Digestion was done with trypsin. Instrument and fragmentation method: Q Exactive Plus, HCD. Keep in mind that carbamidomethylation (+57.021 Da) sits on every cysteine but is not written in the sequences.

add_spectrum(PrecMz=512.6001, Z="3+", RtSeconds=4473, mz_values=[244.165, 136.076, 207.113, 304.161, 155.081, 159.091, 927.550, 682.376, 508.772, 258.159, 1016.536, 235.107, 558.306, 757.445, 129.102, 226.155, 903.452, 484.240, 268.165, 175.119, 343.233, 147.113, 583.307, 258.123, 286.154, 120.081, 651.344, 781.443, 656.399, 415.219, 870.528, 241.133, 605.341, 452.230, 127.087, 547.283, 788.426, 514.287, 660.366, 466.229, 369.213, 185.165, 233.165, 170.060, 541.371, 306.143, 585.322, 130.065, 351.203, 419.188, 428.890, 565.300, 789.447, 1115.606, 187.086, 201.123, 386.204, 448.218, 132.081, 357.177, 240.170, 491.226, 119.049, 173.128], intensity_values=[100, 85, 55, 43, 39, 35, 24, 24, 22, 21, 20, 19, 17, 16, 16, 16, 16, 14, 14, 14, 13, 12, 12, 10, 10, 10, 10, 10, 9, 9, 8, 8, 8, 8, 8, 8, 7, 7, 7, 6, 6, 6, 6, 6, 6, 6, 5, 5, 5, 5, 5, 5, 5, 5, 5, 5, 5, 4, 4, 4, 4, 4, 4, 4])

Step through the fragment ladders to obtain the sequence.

Taking the precursor at m/z 512.6001 with its charge of 3+, we get a neutral mass of 1534.778 Da.

The y ladder begins at 19.018 (water plus a proton) and is read from the C-terminus:
y1 175.119: +156.101 = R
y2 304.161: +129.042 = E
y3 419.188: +115.027 = D
y4 547.283: +128.095 = K
y5 660.366: +113.083 = L/I
y6 788.426: +128.060 = Q
y7 903.452: +115.026 = D
y8 1016.536: +113.084 = L/I
y9 1115.606: +99.070 = V
From the end of the y ladder to the whole peptide (MH+): 420.18 = an unresolved gap

Putting the steps together: [420.18]VLDQLKDER. This is not a full sequence. L is written for L/I.

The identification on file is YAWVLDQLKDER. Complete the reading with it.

YAW weighs 420.180, for the gap of 420.18.
The whole peptide comes to 1534.778 Da, against 1534.778 measured.

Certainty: 99%
Ion assignments: 136.076 -> imm Y, 159.091 -> imm W, 175.119 -> y1, 207.113 -> a2, 235.107 -> b2, 258.123 -> internal-AW, 286.154 -> y2-H2O, 304.161 -> y2, 357.177 -> internal-LDQ, 386.204 -> y6-NH3²⁺, 419.188 -> y3, 452.230 -> y7²⁺, 508.772 -> y8²⁺, 547.283 -> y4, 558.306 -> y9²⁺, 651.344 -> y10²⁺, 660.366 -> y5, 788.426 -> y6, 903.452 -> y7, 1016.536 -> y8, 1115.606 -> y9